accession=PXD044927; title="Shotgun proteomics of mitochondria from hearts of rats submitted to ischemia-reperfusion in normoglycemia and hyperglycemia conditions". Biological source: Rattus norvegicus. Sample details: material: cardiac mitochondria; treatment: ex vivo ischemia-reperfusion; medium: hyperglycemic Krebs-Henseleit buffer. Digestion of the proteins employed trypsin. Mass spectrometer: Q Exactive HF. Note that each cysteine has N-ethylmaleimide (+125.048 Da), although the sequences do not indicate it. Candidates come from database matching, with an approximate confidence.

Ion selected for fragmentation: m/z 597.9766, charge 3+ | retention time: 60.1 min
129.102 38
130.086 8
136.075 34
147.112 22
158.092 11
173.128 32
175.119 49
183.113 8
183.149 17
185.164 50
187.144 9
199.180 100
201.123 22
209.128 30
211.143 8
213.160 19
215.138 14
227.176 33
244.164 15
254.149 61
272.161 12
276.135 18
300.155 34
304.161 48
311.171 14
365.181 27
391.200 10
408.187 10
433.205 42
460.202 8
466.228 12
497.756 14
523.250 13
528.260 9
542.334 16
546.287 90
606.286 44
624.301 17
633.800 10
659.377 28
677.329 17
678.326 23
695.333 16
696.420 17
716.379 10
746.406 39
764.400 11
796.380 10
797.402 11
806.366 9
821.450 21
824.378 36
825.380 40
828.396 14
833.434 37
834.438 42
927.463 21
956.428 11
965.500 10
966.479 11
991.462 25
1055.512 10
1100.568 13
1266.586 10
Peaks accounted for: 147.112 -> y_1; 244.164 -> y_2; 391.200 -> y_3; 528.260 -> y_4; 828.396 -> y_7; 991.462 -> y_8; 1266.586 -> y_10; 633.800 -> y_10^2; 227.176 -> b_2; 129.102 -> y_1-18; 130.086 -> y_1-17; 764.400 -> y_7-64; 927.463 -> y_8-64; 199.180 -> a_2; 136.075 -> Imm-Y
Top hit: IIADIFQYTAQHM(+15.99)PK
Conf.: confident
Elemental formula: C82H126N20O23S
Calculated mass: 1790.9025 Da
Cleavages seen: 8 of 14
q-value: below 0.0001
Protein: Methylmalonyl-CoA mutase, mitochondrial (Mmut, D3ZKG1)
Organism: Rattus norvegicus
Precursor neutral mass: 1790.908 Da
Residues the ladder does not order: A3-I5, F6-Q7, T9-Q11